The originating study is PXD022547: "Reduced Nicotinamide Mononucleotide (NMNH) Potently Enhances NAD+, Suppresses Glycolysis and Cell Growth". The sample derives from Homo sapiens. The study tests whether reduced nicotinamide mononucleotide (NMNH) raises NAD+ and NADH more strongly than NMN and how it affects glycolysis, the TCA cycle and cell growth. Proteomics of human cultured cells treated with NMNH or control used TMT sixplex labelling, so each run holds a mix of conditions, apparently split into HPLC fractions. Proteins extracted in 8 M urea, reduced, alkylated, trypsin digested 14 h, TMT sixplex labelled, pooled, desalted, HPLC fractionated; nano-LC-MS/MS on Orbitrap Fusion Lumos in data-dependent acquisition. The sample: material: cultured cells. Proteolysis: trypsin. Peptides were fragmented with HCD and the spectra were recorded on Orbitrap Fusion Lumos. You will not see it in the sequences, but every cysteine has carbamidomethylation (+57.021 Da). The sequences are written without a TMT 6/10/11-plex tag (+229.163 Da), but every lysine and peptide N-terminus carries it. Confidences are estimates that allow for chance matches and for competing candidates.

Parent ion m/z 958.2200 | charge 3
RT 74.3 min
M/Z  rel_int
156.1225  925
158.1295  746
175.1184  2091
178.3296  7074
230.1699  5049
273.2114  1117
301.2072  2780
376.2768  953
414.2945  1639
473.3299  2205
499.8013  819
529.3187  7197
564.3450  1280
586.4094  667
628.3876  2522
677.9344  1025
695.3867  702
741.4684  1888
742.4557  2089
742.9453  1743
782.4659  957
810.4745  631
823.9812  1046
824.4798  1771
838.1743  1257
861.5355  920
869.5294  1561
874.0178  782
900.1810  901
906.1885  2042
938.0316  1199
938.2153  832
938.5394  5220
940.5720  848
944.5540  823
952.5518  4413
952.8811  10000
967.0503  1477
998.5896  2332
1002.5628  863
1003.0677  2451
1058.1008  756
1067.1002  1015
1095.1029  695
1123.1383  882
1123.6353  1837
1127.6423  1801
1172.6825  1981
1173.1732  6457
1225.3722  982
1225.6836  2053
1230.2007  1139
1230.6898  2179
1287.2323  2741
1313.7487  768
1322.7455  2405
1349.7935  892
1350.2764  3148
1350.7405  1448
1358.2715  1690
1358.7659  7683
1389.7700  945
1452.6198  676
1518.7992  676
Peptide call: ALDVIQAGKEYVEHTVKER, 0.99
Modifications: only the fixed ones | Chemical formula: C120[13C]12H217N30[15N]3O37 | Mass error: -1.6 ppm | Matched intensity: 54% | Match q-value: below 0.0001 | From protein: DnaJ homolog subfamily C member 8 (DNAJC8, O75937) | Protein positions: 119-137 | Species: Homo sapiens | Neutral mass: 2871.638 Da
What each peak is: 952.8811 = parent-NH3+++ isotope; 529.3187 = b3; 938.5394 = y11++; 230.1699 = intact tag; 952.5518 = parent-NH3+++; 301.2072 = b1; 628.3876 = b4; 998.5896 = y6; 175.1184 = y1; 742.4557 = b10++; 1172.6825 = y16++; 741.4684 = b5; 1123.6353 = y15++ isotope; 1127.6423 = y7; 824.4798 = b11++ isotope; 414.2945 = b2; 869.5294 = b6; 967.0503 = y12++; 938.0316 = b13++; 1230.2007 = y17++; 273.2114 = a1; 823.9812 = b11++; 677.9344 = b9++; 1389.7700 = y9; 861.5355 = y5; 1349.7935 = b18++; 1123.1383 = y15++; 1002.5628 = y13++; 940.5720 = b7; 499.8013 = y6++; 1058.1008 = y14-NH3++; 695.3867 = y9++; 1518.7992 = y10